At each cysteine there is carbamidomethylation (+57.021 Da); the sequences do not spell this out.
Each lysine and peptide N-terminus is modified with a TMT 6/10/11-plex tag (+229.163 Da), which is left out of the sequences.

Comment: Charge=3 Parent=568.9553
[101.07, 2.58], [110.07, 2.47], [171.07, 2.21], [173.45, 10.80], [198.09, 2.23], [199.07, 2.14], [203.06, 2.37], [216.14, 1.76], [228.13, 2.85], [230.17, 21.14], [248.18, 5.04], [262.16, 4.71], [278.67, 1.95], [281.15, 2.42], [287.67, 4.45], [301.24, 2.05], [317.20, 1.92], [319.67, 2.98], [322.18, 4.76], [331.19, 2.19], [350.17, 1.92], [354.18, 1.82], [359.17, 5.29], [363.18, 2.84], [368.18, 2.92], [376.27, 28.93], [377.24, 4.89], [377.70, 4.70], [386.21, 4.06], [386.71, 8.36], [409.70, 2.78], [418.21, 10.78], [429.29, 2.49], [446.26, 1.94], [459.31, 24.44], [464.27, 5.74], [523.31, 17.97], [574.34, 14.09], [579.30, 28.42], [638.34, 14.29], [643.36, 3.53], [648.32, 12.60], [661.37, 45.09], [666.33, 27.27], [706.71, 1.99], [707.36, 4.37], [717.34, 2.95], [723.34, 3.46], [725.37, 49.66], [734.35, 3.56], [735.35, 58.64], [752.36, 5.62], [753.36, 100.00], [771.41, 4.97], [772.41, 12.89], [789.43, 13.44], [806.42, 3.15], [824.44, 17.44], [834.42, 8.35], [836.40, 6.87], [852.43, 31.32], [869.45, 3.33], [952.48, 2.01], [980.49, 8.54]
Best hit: FSDSSVQSDM(+15.99)K, 0.99
Calculated mass: 1703.8442 Da
Error: -0.1 ppm
Intensity explained: 82%
Bond coverage: 10 of 10
Annotated peaks: 101.07 = Q immonium | 203.06 = int. SD | 228.13 = int. VQ | 230.17 = cleaved tag | 262.16 = y2(2+) | 319.67 = y3(2+) | 354.18 = y4-18(2+) | 363.18 = y4(2+) | 376.27 = y1 | 377.24 = b1 | 418.21 = y5-18(2+) | 446.26 = b2-18 | 459.31 = y2-64 | 464.27 = b2 | 523.31 = y2 | 574.34 = y3-64 | 579.30 = b3 | 638.34 = y3 | 648.32 = b4-18 | 661.37 = y4-64 | 666.33 = b4 | 707.36 = y4-18 | 725.37 = y4 | 735.35 = b5-18 | 753.36 = b5 | 789.43 = y5-64 | 824.44 = a6 | 834.42 = b6-18 | 836.40 = y5-17 | 852.43 = b6 | 980.49 = b7

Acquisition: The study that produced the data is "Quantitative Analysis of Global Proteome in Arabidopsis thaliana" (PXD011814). The sample under study is from Arabidopsis thaliana. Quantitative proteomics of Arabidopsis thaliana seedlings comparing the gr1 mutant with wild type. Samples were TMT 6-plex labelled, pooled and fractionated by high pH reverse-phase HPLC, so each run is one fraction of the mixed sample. Sample details: material: seedling. Digestion protease: trypsin. The mass spectrometer used was Q Exactive, with HCD as the fragmentation method.